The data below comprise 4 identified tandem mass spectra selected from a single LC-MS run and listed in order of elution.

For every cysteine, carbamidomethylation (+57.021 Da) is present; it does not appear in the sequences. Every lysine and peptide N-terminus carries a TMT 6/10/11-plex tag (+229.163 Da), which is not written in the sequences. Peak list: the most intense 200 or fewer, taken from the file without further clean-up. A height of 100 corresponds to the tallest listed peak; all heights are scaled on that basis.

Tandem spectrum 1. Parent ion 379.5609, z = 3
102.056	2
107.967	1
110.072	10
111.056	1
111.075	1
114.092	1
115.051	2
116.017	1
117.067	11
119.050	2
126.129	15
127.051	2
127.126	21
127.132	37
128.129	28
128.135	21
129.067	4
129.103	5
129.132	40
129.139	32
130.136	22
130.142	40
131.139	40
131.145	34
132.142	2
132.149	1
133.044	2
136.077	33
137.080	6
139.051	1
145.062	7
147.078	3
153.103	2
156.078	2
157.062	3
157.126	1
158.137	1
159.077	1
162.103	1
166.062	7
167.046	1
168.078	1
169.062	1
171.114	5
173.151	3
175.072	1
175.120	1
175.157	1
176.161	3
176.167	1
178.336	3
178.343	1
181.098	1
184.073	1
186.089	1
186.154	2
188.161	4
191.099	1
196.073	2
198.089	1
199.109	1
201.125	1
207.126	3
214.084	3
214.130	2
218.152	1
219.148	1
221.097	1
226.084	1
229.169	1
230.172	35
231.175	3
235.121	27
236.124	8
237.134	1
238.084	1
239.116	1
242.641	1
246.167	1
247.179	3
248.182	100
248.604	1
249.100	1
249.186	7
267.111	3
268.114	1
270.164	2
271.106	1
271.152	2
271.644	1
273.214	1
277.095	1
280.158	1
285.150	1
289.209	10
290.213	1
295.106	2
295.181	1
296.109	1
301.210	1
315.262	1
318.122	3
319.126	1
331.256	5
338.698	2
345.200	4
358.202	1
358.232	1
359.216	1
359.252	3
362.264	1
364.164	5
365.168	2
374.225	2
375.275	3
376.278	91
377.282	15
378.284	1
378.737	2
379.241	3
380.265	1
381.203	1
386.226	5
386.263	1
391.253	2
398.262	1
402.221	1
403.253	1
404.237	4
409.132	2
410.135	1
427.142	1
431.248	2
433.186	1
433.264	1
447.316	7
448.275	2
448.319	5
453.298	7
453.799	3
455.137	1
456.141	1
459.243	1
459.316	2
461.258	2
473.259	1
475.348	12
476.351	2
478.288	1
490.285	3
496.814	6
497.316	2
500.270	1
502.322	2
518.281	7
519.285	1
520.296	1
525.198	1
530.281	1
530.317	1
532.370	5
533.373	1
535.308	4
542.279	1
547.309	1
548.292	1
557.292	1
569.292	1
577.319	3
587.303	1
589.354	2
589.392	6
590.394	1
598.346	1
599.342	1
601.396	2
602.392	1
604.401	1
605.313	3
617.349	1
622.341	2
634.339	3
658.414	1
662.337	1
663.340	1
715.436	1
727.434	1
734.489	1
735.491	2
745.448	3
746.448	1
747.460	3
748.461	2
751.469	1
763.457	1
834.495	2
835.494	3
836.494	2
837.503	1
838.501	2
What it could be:
#1 GSSSGGVK [99%]
Fragment assignments: 126.129 = reporter ion, 127.126 = reporter ion, 127.132 = reporter ion, 128.129 = reporter ion, 128.135 = reporter ion, 129.132 = reporter ion, 129.139 = reporter ion, 130.136 = reporter ion, 130.142 = reporter ion, 131.139 = reporter ion, 131.145 = reporter ion, 132.142 = reporter ion iso1, 132.149 = reporter ion iso1, 230.172 = tag ion, 231.175 = tag ion iso1, 319.126 = int SSSG, 359.252 = y1-NH3, 374.225 = b2, 376.278 = y1, 377.282 = y1 iso1, 378.284 = y1 iso2, 433.264 = a3, 461.258 = b3, 475.348 = y2, 476.351 = y2 iso1, 520.296 = a4, 530.281 = b4-H2O, 532.370 = y3, 533.373 = y3 iso1, 548.292 = b4, 577.319 = a5, 587.303 = b5-H2O, 589.392 = y4, 590.394 = y4 iso1, 605.313 = b5, 634.339 = a6, 658.414 = y5-H2O, 662.337 = b6, 663.340 = b6 iso1, 745.448 = y6-H2O, 746.448 = y6-H2O iso1, 763.457 = y6

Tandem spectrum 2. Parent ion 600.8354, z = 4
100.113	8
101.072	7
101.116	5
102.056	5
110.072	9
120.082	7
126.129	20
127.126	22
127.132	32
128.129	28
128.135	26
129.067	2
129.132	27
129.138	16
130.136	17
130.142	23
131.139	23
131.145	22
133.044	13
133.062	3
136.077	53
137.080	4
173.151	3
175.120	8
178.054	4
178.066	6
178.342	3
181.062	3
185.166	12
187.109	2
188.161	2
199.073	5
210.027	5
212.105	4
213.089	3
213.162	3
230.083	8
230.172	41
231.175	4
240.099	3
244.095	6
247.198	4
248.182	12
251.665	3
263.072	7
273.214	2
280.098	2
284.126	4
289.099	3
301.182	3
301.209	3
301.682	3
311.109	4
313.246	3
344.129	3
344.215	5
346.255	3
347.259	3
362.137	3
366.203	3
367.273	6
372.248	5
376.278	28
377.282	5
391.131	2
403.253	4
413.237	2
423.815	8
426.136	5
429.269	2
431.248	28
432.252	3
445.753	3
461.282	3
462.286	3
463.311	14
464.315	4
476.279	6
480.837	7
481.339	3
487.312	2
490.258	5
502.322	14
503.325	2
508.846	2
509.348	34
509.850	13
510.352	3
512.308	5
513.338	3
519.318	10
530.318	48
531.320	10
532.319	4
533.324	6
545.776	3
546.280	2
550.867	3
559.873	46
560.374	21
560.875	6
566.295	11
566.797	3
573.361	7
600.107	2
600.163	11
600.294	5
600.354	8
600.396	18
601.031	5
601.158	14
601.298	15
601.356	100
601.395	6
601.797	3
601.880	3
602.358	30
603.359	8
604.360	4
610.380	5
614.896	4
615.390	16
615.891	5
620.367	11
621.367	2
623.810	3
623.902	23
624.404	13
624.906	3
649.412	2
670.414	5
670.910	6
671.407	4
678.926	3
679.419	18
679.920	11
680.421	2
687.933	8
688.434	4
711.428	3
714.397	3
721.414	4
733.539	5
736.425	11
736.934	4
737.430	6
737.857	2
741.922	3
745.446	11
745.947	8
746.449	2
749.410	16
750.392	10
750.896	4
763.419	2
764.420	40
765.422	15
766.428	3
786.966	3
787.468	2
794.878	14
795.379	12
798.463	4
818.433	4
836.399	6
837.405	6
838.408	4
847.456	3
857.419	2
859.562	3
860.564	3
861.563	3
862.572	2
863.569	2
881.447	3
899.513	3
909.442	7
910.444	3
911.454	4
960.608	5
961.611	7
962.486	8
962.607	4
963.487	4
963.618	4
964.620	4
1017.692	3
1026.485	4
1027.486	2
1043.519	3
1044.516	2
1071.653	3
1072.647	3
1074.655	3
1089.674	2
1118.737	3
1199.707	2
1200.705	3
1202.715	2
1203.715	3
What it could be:
#1 NSVAYM(ox)DQQTGNLKK [99%]
Fragment assignments: 101.072 = immonium Q, 126.129 = reporter ion, 127.126 = reporter ion, 127.132 = reporter ion, 128.129 = reporter ion, 128.135 = reporter ion, 129.132 = reporter ion, 129.138 = reporter ion, 130.136 = reporter ion, 130.142 = reporter ion, 131.139 = reporter ion, 131.145 = reporter ion, 136.077 = immonium Y, 137.080 = immonium Y iso1, 187.109 = int SV, 230.172 = tag ion, 231.175 = tag ion iso1, 244.095 = int DQ, 263.072 = int M(ox)D, 311.109 = int YM(ox), 344.215 = b1, 367.273 = y2^2, 376.278 = y1, 377.282 = y1 iso1, 391.131 = int M(ox)DQ, 403.253 = a2, 413.237 = b2-H2O, 423.815 = y3^2, 426.136 = int YM(ox)D, 431.248 = b2, 432.252 = b2 iso1, 480.837 = y4^2, 481.339 = y4^2 iso1, 502.322 = a3, 503.325 = a3 iso1, 509.348 = y5^2, 509.850 = y5^2 iso1, 510.352 = y5^2 iso2, 512.308 = b3-H2O, 530.318 = b3, 531.320 = b3 iso1, 532.319 = b3 iso2, 550.867 = y6-H2O^2, 559.873 = y6^2, 560.374 = y6^2 iso1, 560.875 = y6^2 iso2, 614.896 = y7-H2O^2, 615.390 = y7-NH3^2, 615.891 = y7-NH3^2 iso1, 623.902 = y7^2, 624.404 = y7^2 iso1, 624.906 = y7^2 iso2, 678.926 = y8-H2O^2, 679.419 = y8-NH3^2, 679.920 = y8-NH3^2 iso1, 680.421 = y8-NH3^2 iso2, 687.933 = y8^2, 688.434 = y8^2 iso1, 733.539 = y2, 736.425 = a5, 737.430 = a5 iso1, 745.446 = y9^2, 745.947 = y9^2 iso1, 746.449 = y9^2 iso2, 764.420 = b5, 765.422 = b5 iso1, 766.428 = b5 iso2, 847.456 = b6-CH4SO, 911.454 = b6, 962.486 = b7-CH4SO, 963.487 = b7-CH4SO iso1, 1017.692 = y5, 1026.485 = b7, 1027.486 = b7 iso1, 1118.737 = y6

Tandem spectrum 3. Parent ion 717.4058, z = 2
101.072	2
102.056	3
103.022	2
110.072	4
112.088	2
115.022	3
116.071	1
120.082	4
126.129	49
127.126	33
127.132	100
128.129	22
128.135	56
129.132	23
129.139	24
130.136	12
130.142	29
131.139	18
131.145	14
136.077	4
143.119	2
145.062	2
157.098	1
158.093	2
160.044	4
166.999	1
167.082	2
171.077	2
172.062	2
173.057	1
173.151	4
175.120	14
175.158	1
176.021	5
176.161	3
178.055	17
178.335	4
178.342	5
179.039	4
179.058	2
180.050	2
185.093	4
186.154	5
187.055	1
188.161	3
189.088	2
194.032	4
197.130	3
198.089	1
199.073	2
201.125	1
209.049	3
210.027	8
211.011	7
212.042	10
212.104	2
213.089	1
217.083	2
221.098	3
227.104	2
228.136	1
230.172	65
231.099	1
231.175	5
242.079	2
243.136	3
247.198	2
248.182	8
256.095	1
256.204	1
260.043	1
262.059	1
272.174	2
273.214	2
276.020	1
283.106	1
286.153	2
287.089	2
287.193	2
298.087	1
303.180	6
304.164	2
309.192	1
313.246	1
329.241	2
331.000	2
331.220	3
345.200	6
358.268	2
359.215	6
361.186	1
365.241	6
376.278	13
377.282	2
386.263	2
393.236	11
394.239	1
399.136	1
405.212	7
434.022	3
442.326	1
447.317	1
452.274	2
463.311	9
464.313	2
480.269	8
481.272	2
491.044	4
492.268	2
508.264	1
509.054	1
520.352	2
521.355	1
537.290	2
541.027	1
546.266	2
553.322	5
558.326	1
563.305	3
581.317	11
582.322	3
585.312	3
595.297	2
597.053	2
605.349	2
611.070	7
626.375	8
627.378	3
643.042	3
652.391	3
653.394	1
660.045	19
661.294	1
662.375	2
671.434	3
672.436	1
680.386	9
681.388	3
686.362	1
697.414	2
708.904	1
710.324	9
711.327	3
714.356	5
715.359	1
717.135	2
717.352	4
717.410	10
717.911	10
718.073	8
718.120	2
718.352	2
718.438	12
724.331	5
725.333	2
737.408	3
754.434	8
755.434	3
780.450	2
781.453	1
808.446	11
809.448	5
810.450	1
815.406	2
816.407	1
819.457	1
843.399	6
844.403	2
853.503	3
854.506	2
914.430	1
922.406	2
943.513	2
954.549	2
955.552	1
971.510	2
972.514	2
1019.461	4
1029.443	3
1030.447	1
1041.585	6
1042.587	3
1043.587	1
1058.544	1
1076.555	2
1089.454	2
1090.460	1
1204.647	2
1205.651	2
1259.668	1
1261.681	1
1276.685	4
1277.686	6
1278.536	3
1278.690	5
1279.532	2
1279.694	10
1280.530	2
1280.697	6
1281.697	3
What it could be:
#1 YSTVQYSK [99%]
Fragment assignments: 101.072 = immonium Q, 126.129 = reporter ion, 127.126 = reporter ion, 127.132 = reporter ion, 128.129 = reporter ion, 128.135 = reporter ion, 129.132 = reporter ion, 129.139 = reporter ion, 130.136 = reporter ion, 130.142 = reporter ion, 131.139 = reporter ion, 131.145 = reporter ion, 136.077 = immonium Y, 230.172 = tag ion, 231.175 = tag ion iso1, 358.268 = y1-H2O, 365.241 = a1, 376.278 = y1, 377.282 = y1 iso1, 393.236 = b1, 394.239 = b1 iso1, 452.274 = a2, 463.311 = y2, 464.313 = y2 iso1, 480.269 = b2, 481.272 = b2 iso1, 553.322 = a3, 563.305 = b3-H2O, 581.317 = b3, 582.322 = b3 iso1, 626.375 = y3, 627.378 = y3 iso1, 652.391 = a4, 653.394 = a4 iso1, 662.375 = b4-H2O, 680.386 = b4, 681.388 = b4 iso1, 717.410 = parent^2, 717.911 = parent^2 iso1, 737.408 = y4-NH3, 754.434 = y4, 755.434 = y4 iso1, 780.450 = a5, 781.453 = a5 iso1, 808.446 = b5, 809.448 = b5 iso1, 810.450 = b5 iso2, 853.503 = y5, 854.506 = y5 iso1, 943.513 = a6, 954.549 = y6, 955.552 = y6 iso1, 971.510 = b6, 972.514 = b6 iso1, 1041.585 = y7, 1042.587 = y7 iso1, 1043.587 = y7 iso2, 1058.544 = b7

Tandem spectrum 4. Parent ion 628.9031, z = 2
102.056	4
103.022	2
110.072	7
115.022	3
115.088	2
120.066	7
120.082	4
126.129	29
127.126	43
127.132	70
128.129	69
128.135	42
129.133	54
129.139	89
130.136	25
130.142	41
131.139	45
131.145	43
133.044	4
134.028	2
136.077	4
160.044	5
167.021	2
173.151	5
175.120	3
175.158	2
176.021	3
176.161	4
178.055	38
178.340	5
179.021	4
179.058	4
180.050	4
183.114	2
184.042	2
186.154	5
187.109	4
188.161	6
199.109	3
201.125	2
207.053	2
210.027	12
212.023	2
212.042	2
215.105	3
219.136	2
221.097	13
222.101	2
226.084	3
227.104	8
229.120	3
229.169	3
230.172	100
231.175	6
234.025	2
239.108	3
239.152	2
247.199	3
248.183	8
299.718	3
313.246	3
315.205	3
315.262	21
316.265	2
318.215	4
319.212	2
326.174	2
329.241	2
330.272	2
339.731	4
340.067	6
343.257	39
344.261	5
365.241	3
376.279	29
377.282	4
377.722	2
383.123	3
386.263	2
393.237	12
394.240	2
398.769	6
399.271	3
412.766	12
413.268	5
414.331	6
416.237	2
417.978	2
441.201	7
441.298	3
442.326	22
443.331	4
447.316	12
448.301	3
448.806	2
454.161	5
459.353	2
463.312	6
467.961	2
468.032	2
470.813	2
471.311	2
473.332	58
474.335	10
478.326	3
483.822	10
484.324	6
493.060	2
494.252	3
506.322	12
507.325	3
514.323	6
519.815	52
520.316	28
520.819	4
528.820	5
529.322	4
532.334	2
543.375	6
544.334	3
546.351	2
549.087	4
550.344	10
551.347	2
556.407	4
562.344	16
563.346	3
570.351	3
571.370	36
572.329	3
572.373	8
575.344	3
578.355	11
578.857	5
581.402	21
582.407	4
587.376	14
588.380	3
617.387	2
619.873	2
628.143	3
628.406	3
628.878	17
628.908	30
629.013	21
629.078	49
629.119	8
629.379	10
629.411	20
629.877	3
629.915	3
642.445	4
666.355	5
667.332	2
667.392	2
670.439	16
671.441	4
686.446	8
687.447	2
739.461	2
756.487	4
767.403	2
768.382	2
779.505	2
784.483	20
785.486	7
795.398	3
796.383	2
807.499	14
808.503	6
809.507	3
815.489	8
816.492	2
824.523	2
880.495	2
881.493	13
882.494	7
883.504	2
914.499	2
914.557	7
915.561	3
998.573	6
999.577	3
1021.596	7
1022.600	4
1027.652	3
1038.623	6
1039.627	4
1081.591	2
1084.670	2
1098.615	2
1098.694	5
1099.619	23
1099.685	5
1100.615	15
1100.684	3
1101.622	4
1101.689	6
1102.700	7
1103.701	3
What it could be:
#1 LVEVNPK [99%]
Fragment assignments: 102.056 = immonium E, 126.129 = reporter ion, 127.126 = reporter ion, 127.132 = reporter ion, 128.129 = reporter ion, 128.135 = reporter ion, 129.133 = reporter ion, 129.139 = reporter ion, 130.136 = reporter ion, 130.142 = reporter ion, 131.139 = reporter ion, 131.145 = reporter ion, 230.172 = tag ion, 231.175 = tag ion iso1, 315.262 = a1, 316.265 = a1 iso1, 343.257 = b1, 344.261 = b1 iso1, 376.279 = y1, 377.282 = y1 iso1, 414.331 = a2, 442.326 = b2, 443.331 = b2 iso1, 473.332 = y2, 474.335 = y2 iso1, 543.375 = a3, 570.351 = y3-NH3, 571.370 = b3, 572.373 = b3 iso1, 587.376 = y3, 588.380 = y3 iso1, 628.908 = parent^2, 642.445 = a4, 670.439 = b4, 671.441 = b4 iso1, 686.446 = y4, 687.447 = y4 iso1, 756.487 = a5, 784.483 = b5, 785.486 = b5 iso1, 815.489 = y5, 816.492 = y5 iso1, 914.557 = y6, 915.561 = y6 iso1

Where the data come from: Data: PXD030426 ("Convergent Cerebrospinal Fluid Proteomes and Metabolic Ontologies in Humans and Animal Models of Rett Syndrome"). The study covers Homo sapiens and Rattus norvegicus. Digest: trypsin. The instrument in this experiment was Orbitrap Fusion Lumos; ions were fragmented by HCD.